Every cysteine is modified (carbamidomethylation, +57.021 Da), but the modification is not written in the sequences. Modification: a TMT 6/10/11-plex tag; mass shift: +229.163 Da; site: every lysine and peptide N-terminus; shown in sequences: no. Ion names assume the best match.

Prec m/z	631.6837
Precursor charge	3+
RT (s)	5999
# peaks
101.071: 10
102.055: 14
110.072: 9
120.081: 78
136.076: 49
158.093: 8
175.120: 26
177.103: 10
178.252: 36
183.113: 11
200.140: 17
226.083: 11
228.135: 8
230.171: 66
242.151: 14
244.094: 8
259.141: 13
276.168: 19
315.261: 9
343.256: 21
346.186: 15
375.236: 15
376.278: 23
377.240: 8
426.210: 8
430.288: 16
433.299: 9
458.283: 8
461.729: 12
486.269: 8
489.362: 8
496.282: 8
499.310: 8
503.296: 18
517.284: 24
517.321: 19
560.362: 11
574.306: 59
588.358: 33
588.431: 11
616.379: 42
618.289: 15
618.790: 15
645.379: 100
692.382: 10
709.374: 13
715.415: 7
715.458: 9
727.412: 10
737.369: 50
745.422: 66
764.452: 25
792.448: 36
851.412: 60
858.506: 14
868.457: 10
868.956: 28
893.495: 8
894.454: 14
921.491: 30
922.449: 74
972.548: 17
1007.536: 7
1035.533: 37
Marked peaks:
175.120	y1 +R
276.168	y2 +T
375.236	y3 +V
503.296	y4 +Q
616.379	y5 +L
745.422	y6 +E
858.506	y7 +I
972.548	y8 +N
343.256	b1 +L
430.288	b2 +S
517.321	b3 +S
588.358	b4 +A
645.379	b5 +G
792.448	b6 +F
921.491	b7 +E
1035.533	b8 +N
158.093	y1-NH3
259.141	y2-NH3
486.269	y4-NH3
727.412	y6-H2O
499.310	b3-H2O
315.261	a1
560.362	a4
764.452	a6
893.495	a7
1007.536	a8
200.140	int(NI-CO)
226.083	int(EN-H2O)
228.135	int(NI)
242.151	int(LQ)
244.094	int(EN)
101.071	Q immonium
102.055	E immonium
120.081	F immonium
230.171	whole tag
Suggested sequence: LSSAGFENIELQVTR, secure
PTMs: only the fixed ones; Precursor error: +4.6 ppm; Explained intensity: 58%; Bond coverage: 14 of 14; Taxon: Desulfitobacterium hafniense; Measured neutral mass: 1892.029 Da; Order not shown by the fragments: none

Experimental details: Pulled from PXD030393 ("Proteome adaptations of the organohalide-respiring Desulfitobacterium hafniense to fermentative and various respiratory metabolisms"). The analysed material came from Desulfitobacterium hafniense DCB-2. Sample conditions: strain: DCB-2; material: cells; extract: OFF-Gel peptide fraction; fraction: 02. Proteins were subjected to digestion with trypsin. The fragmentation method was HCD, and the measurements were made on Orbitrap Fusion Lumos.